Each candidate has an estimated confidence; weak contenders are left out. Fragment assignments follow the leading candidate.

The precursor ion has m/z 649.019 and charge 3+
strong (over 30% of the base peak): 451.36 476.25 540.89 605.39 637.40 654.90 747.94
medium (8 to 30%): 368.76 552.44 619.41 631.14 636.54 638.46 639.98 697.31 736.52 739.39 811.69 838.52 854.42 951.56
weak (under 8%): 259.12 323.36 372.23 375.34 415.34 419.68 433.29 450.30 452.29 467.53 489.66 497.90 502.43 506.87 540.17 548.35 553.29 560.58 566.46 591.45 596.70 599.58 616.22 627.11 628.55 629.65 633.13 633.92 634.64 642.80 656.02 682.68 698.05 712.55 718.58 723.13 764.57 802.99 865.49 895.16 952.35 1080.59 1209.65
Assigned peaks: 451.36 = y1 +K[TMTpro]; 637.40 = y3 +DA; 736.52 = y4 +V; 368.76 = y4(2+); 865.49 = y5 +E; 497.90 = y6(2+) +E; 697.31 = y10(2+); 739.39 = b4; 838.52 = b5 +V; 951.56 = b6 +I; 476.25 = b6(2+); 1080.59 = b7 +E; 540.89 = b7(2+); 1209.65 = b8 +E; 605.39 = b8(2+); 654.90 = b9(2+) +V; 712.55 = b10(2+) +D; 619.41 = y3-H2O; 718.58 = y4-H2O; 638.46 = y3 iso1
Possible peptides:
* [TMTpro]-M[Oxidation]TGEVIEEVDAK[TMTpro]: 99%
Chemical formula: C71[13C]14H143N15[15N]4O29S
Calculated mass: 1944.0371 Da
Matched intensity: 60%
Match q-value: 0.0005

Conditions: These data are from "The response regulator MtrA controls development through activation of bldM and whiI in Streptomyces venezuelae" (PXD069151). The specimen is from Streptomyces venezuelae. Sample details: strain: NRRL B-65442; material: mycelium from agar colonies; time: 5 days; mixed channels: wild type and mtrA deletion, each on MYM agar and R2YE agar; genome: NZ_CP018074.1. Digested with trypsin. Acquisition: CID on Orbitrap Eclipse. Fragments were measured at unit resolution, so match them within 0.5 m/z.